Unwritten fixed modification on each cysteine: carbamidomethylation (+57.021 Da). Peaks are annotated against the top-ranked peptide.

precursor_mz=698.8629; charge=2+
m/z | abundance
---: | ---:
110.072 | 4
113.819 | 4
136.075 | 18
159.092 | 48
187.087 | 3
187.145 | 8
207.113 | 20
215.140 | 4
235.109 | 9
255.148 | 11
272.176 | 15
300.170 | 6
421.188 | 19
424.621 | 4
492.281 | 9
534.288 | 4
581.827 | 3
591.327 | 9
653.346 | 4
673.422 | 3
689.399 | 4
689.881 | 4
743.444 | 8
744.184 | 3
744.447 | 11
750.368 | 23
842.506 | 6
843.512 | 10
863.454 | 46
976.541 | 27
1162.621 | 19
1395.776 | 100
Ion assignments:
y4 492.281
y6 750.368
y7 863.454
y8 976.541
y9 1162.621
b2 235.109
b3 421.188
a2 207.113
int(LT-CO) 187.145
int(LT) 215.140
int(WL-CO) 272.176
int(WL) 300.170
Imm-Y 136.075
Imm-W 159.092
Peptide: AYWLLEEMLTK (prob. 0.99)
Modifications: none
Chemical formula: C66H101N13O18S
Precursor error: +0.3 ppm
Explained intensity: 58%
Backbone bonds with an ion: 5 of 10
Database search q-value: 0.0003
Taxon: Homo sapiens
Neutral mass: 1395.711 Da

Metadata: Organism of origin: Homo sapiens. Protease: trypsin. The instrument in this experiment was LTQ Orbitrap Elite. The software merged each recognised isotope cluster into one peak at charge 1.